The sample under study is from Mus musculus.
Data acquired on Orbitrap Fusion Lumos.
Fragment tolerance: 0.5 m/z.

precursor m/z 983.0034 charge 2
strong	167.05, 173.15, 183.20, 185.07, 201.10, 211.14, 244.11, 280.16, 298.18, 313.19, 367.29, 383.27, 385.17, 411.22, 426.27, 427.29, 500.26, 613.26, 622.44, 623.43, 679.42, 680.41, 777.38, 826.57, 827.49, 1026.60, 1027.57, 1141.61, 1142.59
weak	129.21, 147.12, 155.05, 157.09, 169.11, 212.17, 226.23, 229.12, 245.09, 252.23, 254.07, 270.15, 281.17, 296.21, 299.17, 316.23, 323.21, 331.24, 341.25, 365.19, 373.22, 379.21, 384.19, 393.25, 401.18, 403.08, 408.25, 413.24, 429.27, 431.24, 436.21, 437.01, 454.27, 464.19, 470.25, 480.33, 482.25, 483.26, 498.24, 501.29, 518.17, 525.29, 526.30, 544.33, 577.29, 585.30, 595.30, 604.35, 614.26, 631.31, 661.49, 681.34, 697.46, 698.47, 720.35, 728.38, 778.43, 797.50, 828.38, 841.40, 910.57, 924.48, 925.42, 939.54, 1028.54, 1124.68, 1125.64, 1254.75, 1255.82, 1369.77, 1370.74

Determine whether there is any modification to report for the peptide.
Yes, the peptide has phosphorylation on S16.

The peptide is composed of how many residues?
Residue count: 18.

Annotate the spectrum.
y1 147.12 | y2 244.11 | y6 720.35 | y7 777.38 | y8 924.48 | y10 1124.68 | b2 211.14 | b3 298.18 | b5 498.24 | b6 613.26 | b8 841.40 | y2-H2O 226.23 | y3-H3PO4 313.19 | y4-H3PO4 426.27 | y5-H3PO4 525.29 | y6-H3PO4 622.44 | y7-H3PO4 679.42 | y8-H3PO4 826.57 | y9-H3PO4 939.54 | y10-H3PO4 1026.60 | y11-H3PO4 1141.61 | y12-H3PO4 1254.75 | y13-H3PO4 1369.77 | b3-H2O 280.16 | b4-H2O 393.25 | b5-H2O 480.33 | b6-H2O 595.30 | b9-H2O 910.57 | a2 183.20 | a3 270.15 | a4 383.27 | a6 585.30 | a7 698.47 | y3 or b4 411.22 | a5 or y9-H3PO4++ 470.25 | y4-H3PO4 iso1 427.29 | b6 iso1 614.26 | y7-H3PO4 iso1 680.41 | y7 iso1 778.43 | y8-H3PO4 iso1 827.49 | y10-H3PO4 iso1 1027.57 | y10 iso1 1125.64 | y11-H3PO4 iso1 1142.59 | y13-H3PO4 iso1 1370.74

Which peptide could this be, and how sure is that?
LPSISDLDSIFGPVLS(+79.97)PK (secure)

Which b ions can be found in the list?
b2, b3, b5, b6 and b8.

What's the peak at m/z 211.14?
It is b2 at m/z 211.14: the first 2 residues (LP), charge 1+.

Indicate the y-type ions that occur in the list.
y1, y2, y6, y7, y8 and y10.